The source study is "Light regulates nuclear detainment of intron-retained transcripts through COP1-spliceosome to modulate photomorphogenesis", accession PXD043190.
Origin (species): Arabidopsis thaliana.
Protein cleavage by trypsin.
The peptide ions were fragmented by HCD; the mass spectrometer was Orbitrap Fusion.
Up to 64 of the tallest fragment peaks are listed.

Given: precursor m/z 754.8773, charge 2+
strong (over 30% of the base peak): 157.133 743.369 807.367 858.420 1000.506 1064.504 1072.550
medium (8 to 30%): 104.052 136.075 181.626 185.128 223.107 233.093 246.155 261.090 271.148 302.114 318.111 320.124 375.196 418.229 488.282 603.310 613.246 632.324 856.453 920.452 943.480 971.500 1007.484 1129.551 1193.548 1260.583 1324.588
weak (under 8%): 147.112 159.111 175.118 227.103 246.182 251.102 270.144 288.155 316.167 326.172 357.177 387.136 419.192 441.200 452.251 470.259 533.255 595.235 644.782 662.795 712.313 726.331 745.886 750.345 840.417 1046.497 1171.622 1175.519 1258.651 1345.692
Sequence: YSSVTLPEVDGDVK, very strong, 99%
Elemental formula: C66H105N15O25
Calculated monoisotopic mass: 1507.7406 Da
Error: -0.4 ppm
Bond coverage: 11 of 13
Annotated peaks: 858.420 -> y8 | 1072.550 -> y10 | 136.075 -> imm Y | 320.124 -> b3-18 | 613.246 -> PEVDGD internal | 971.500 -> y9 | 233.093 -> b2-18 | 418.229 -> y4 | 223.107 -> a2 | 632.324 -> y6 | 533.255 -> y5 | 251.102 -> b2 | 1258.651 -> y12 | 246.182 -> y2 | 419.192 -> b4-18 | 1171.622 -> y11 | 326.172 -> PEV internal | 270.144 -> SVT-18 internal | 288.155 -> SVT internal | 1345.692 -> y13 | 441.200 -> PEVD internal | 147.112 -> y1
Likely also present: AIMEGSLGM[Oxidation]DLEAR (2+, m/z 754.86): 175.118 -> y1 | 185.128 -> b2 | 246.155 -> y2 | 316.167 -> b3 | 375.196 -> y3 | 488.282 -> y4 | 603.310 -> y5 | 750.345 -> y6 | 807.367 -> y7 | 920.452 -> y8 | 1007.484 -> y9 | 1064.504 -> y10 | 1193.548 -> y11 | 1324.588 -> y12